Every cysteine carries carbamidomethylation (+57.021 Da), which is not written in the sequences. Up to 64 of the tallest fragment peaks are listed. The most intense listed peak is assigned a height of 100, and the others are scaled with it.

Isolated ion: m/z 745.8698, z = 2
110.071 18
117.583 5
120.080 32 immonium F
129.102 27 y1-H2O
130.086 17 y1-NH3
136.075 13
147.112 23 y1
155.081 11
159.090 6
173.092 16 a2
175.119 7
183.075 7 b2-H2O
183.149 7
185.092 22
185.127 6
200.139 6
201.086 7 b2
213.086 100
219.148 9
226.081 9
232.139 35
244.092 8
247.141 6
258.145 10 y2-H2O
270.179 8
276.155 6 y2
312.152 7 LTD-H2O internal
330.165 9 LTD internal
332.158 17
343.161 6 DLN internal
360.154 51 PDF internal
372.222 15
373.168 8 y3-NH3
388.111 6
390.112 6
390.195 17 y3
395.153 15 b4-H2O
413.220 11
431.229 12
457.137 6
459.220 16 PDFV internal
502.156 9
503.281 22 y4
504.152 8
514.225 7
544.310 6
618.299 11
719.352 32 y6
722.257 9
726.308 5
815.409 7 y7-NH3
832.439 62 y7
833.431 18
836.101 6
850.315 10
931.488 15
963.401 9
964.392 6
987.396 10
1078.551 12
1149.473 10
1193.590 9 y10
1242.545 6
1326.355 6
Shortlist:
- EAPDFVLTDLNEK: 99%
Modified residues: none
Theoretical neutral mass: 1489.7300 Da
Precursor mass error: -3.3 ppm
Bond coverage: 8 of 12
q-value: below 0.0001
Residues the ladder does not order: E1-A2, D4-V6, T8-D9

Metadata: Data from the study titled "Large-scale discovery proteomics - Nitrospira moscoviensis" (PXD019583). The specimen is from Nitrospira moscoviensis. Sample conditions: run type: fraction series; strain: M-1; genome: NZ_CP011801.1; material: cells; medium: NOB mineral salts medium with nitrite; setting: membrane bioreactor, steady state; extract: soluble protein fraction, high pH reversed-phase fractionated; fraction: high pH fraction 8. Protease used: trypsin. Instrument = Q Exactive.